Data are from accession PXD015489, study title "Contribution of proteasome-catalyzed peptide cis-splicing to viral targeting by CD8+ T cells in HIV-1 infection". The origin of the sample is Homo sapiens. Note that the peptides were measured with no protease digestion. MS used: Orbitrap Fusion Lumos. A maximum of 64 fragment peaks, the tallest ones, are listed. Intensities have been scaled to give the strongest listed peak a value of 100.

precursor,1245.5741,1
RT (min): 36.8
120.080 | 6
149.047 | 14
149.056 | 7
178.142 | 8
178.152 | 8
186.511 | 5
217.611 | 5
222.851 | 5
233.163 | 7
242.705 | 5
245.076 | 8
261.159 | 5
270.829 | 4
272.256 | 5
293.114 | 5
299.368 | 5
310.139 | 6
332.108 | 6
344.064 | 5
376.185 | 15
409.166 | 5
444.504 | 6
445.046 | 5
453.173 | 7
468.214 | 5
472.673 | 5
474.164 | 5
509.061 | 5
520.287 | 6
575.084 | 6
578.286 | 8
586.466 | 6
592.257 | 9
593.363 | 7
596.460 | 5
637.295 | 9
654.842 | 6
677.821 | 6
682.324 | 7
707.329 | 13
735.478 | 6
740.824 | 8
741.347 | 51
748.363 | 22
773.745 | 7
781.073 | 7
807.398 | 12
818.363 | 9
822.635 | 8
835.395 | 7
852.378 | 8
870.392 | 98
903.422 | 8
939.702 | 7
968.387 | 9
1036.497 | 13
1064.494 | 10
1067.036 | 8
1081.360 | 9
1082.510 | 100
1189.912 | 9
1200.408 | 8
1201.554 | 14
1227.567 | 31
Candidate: FLDESRSTQY (99%)
Modified residues: none | Molecular formula: C54H80N14O20 | Monoisotopic mass: 1244.5673 Da | Error: -0.4 ppm | Explained intensity: 46% | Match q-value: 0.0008 | Source protein: RuvB-like 2 (RUVBL2, Q9Y230) | Residues: 433-442 | Organism: Homo sapiens | Measured neutral mass: 1244.567 Da | Stretches of unproven order: F1-L2
Interpreted peaks: 870.392 y7, 741.347 y6, 1227.567 precursor-H2O, 748.363 b6, 376.185 b3, 1036.497 a9, 807.398 a7, 1064.494 b9, 818.363 b7-NH3, 968.387 y8-NH3, 637.295 y5-NH3, 592.257 b5, 852.378 y7-H2O, 245.076 internal DE, 233.163 a2, 835.395 b7, 310.139 y2, 332.108 internal DES, 120.080 imm. F, 261.159 b2